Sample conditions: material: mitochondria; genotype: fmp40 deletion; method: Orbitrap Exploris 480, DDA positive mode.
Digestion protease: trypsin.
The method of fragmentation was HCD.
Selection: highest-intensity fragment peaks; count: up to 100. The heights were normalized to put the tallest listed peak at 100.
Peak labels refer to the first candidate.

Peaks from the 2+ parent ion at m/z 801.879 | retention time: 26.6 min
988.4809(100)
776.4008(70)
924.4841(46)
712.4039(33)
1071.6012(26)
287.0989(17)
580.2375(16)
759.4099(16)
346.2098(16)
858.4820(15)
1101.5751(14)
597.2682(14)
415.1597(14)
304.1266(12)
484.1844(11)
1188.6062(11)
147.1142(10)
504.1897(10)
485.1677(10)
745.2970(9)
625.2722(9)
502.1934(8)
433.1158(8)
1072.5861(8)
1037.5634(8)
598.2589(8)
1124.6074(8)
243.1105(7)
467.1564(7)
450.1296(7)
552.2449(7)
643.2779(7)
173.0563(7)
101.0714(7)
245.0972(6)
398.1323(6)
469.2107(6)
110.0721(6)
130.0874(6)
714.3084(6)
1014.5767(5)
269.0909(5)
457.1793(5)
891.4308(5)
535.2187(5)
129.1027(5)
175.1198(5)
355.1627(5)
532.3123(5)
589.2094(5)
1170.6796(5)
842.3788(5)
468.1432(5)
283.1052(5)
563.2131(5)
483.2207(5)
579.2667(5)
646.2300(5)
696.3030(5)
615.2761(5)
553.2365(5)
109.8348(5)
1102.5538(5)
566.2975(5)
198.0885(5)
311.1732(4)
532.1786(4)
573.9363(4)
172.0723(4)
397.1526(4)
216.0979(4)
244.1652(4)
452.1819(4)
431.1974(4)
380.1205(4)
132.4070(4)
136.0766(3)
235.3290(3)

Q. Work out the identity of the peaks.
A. 147.1142 y1 +K, 346.2098 y3 +AQ, 532.3123 y5 +SV, 776.4008 y7 +PM(+15.99), 891.4308 y8 +D, 988.4809 y9 +P, 1101.5751 y10 +L, 1188.6062 y11 +S, 173.0563 b2 +DG, 287.0989 b3 +N, 415.1597 b4 +Q, 502.1934 b5 +S, 615.2761 b6 +L, 129.1027 y1-18, 130.0874 y1-17, 712.4039 y7-64, 924.4841 y9-64, 1037.5634 y10-64, 1124.6074 y11-64, 269.0909 b3-18, 397.1526 b4-18, 398.1323 b4-17, 484.1844 b5-18, 485.1677 b5-17, 597.2682 b6-18, 598.2589 b6-17, 172.0723 internal GN, 198.0885 internal QS-18, 216.0979 internal QS, 243.1105 internal NQ, 245.0972 internal PM(+15.99), 431.1974 internal PM(+15.99)SV, 457.1793 internal PDPM(+15.99), 643.2779 internal PDPM(+15.99)SV, 101.0714 immonium Q

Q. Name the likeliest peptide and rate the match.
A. DGNQSLPDPM(+15.99)SVAQK
Match probability: 99%

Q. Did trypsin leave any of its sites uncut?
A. Zero missed sites.

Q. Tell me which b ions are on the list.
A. b2, b3, b4, b5 and b6.

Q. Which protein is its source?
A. 2-isopropylmalate synthase 2, mitochondrial (LEU9, Q12166), residues 69 to 83.

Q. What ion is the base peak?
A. That peak, m/z 988.4809, is y9: the last 9 residues (PDPMSVAQK), charge 1+.